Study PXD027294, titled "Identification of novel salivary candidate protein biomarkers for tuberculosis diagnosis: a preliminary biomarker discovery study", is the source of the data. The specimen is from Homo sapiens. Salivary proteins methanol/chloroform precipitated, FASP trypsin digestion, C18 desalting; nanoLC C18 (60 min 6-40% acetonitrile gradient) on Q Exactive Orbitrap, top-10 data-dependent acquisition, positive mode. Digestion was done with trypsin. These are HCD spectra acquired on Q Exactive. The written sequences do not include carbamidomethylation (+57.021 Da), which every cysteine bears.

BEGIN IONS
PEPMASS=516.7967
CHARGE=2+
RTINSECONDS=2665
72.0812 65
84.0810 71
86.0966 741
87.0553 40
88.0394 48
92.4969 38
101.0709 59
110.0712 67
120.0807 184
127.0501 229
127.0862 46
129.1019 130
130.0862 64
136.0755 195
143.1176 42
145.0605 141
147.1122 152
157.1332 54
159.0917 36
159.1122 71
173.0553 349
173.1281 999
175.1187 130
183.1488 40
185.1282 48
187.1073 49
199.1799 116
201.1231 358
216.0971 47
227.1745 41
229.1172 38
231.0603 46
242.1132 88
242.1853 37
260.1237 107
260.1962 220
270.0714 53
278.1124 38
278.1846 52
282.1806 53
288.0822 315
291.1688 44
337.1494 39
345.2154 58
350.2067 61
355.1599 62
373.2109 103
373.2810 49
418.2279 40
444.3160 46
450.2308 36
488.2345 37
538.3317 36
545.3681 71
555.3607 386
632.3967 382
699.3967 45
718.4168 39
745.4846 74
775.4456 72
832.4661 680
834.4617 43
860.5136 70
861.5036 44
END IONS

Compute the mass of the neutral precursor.
1031.579 Da, from (m/z − 1.00728) × 2.

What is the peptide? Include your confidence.
SLGGYPLAVR
Confidence: 99%

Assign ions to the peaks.
72.0812 is Imm-V; 86.0966 is Imm-L/I; 136.0755 is Imm-Y; 157.1332 is internal LA-CO; 173.1281 is a2; 175.1187 is y1; 185.1282 is internal LA; 201.1231 is b2; 278.1124 is internal GGY; 278.1846 is y5++; 282.1806 is internal PLA; 538.3317 is y5-NH3; 555.3607 is y5; 718.4168 is y6; 775.4456 is y7; 832.4661 is y8

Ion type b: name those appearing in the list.
b2.

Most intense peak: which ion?
Peak m/z 173.1281 -> a2: the first 2 residues (SL), charge 1+, minus CO.

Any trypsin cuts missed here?
Count: 0.